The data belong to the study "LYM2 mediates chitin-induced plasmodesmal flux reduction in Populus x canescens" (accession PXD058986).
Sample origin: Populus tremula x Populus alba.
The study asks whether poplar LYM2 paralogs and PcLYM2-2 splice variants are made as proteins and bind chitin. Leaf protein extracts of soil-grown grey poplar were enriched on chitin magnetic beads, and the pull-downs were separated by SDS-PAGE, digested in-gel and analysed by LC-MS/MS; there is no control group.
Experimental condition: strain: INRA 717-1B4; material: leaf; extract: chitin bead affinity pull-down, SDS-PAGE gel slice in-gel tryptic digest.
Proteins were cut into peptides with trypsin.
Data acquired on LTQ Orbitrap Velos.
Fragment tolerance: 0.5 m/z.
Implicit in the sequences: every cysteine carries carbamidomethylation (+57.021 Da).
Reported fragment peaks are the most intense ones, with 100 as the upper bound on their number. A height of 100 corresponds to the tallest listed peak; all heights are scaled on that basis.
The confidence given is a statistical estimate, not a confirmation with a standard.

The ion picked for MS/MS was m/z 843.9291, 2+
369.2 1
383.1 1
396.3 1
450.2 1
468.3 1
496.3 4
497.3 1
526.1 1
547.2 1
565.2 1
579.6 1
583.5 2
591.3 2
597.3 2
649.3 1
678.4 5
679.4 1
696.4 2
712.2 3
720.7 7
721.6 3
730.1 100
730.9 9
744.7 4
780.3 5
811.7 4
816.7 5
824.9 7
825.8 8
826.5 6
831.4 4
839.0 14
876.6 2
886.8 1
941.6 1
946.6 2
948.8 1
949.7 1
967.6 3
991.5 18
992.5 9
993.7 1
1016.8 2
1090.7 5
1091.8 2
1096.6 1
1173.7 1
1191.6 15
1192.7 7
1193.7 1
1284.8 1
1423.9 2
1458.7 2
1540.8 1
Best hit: DLPGITVN[+0.9840]GVESTLDR (0.99)
Modified residues: deamidation on N8
Molecular formula: C71H119N19O28
Precursor error: -2.1 ppm
Backbone bonds with an ion: 6 of 15
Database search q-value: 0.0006
Protein: Beta-adaptin-like protein (D5086_0000211630, A0A4U5PL59)
Location: 819-834
Explained peaks:
* 991.5 = y9
* 1090.7 = y10
* 1191.6 = y11
* 730.1 = y14++
* 696.4 = b7
* 811.7 = b8
* 967.6 = b10
* 678.4 = b7-H2O
* 679.4 = b7-H2O 13C
* 992.5 = y9 13C
* 1091.8 = y10 13C
* 1192.7 = y11 13C